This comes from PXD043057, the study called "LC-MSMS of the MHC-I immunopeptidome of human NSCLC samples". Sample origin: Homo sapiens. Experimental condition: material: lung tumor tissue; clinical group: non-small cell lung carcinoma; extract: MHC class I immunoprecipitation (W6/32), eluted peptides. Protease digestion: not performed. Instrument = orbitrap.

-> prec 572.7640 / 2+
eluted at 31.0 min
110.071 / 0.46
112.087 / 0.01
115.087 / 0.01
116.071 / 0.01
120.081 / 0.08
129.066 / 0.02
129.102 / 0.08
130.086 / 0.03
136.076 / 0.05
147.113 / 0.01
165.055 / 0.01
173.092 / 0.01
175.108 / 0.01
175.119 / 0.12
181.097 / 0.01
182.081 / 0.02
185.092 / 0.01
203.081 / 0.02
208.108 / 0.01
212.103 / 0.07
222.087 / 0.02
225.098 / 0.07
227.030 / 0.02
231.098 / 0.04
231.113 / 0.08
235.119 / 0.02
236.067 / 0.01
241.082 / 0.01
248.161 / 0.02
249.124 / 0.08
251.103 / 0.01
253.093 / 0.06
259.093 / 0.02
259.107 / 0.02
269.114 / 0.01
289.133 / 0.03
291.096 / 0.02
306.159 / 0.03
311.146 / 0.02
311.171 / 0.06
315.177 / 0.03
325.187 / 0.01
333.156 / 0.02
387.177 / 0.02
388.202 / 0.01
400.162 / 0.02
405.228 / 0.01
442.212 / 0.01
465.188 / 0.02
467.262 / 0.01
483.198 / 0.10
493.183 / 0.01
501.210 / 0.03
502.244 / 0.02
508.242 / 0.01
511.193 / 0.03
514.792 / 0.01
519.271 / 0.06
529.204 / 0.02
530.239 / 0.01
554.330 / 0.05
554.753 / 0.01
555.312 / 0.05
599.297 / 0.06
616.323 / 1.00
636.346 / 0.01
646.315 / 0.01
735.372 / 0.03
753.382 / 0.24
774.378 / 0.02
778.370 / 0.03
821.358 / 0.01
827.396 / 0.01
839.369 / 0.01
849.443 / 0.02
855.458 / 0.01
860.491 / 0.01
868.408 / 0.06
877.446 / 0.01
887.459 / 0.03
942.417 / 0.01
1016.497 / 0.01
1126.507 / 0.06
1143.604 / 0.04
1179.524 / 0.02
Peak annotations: 175.12 is y1+; 306.16 is y2+; 405.23 is y3+; 519.27 is y4+; 616.32 is y5+; 753.38 is y6+; 868.41 is y7+; 508.24 is y8++; 529.20 is b4+; 839.37 is b7+; 289.13 is y2-NH3+; 388.20 is y3-NH3+; 502.24 is y4-NH3+; 599.30 is y5-NH3+; 259.11 is b2-H2O+; 511.19 is b4-H2O+; 821.36 is b7-H2O+; 249.12 is a2+; 501.21 is a4+; 212.10 is internal-PN; 225.10 is internal-DH-CO; 235.12 is internal-HP; 253.09 is internal-DH; 311.17 is internal-PNV; 400.16 is internal-FDH; 442.21 is internal-PNVM; 110.07 is imm. H; 112.09 is imm. R-NH3; 120.08 is imm. F
Hits:
1. EFDHPNVMR: 0.99
Modifications: none
Formula: C49H73N15O15S
Precursor mass error: +0.3 ppm
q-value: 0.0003
Protein: Tyrosine-protein kinase receptor UFO (AXL, P30530)
Residues: 591-599
Taxon: Homo sapiens
Measured neutral mass: 1143.513 Da
Order not fixed by the main ion series: none